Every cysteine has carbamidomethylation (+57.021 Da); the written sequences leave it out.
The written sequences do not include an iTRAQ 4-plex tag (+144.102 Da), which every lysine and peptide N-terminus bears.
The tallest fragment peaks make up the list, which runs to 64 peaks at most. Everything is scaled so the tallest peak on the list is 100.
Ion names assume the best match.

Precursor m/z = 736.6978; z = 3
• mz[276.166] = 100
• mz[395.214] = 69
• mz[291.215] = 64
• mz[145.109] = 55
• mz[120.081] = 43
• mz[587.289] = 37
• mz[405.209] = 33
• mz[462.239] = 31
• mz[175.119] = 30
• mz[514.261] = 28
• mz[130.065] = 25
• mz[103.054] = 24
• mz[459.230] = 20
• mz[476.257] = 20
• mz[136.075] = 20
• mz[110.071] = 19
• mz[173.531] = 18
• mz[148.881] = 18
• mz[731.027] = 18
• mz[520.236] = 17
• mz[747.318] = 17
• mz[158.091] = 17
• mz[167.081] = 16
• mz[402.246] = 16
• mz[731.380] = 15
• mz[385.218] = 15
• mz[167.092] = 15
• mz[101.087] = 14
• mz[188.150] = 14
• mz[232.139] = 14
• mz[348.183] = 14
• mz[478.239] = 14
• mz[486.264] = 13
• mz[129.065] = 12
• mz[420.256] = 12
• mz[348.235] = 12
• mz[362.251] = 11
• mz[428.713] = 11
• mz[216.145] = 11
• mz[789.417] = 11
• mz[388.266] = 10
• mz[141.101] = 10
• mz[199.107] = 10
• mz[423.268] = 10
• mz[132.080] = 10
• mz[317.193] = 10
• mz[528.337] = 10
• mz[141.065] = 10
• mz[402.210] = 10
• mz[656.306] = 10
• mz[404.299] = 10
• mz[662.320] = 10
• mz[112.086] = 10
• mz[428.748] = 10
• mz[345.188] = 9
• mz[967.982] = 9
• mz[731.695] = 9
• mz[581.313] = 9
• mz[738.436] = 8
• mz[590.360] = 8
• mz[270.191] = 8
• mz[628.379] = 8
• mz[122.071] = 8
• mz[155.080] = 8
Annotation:
175.119: y1 +R
276.166: y2 +T
405.209: y3 +E
520.236: y4 +D
789.417: y6 +LR
395.214: y6^2
731.380: y12^2
216.145: b1 +A
345.188: b2 +E
402.210: b3 +G
459.230: b4 +G
587.289: b5 +Q
747.318: b6 +C
158.091: y1-NH3
188.150: a1
317.193: a2
731.027: precursor-NH3^3
270.191: int. LR
385.218: int. DLR
514.261: int. LRDE
112.086: imm R-NH3
120.081: imm F
145.109: intact tag
Peptide call: AEGGQCPSLLFDLRDETR (prob. 99%)
Modified residues: only the fixed ones
Error: -2.1 ppm
Cleavages seen: 11 of 17
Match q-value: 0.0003
Taxon: Homo sapiens

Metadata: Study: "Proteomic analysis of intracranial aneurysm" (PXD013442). The origin of the sample is Homo sapiens. Recorded for this sample: material: brain vessel tissue; groups in itraq mix: control and three intracranial aneurysm subgroups (pooled). Protease: trypsin. Spectra were acquired by HCD fragmentation; the instrument was LTQ Orbitrap.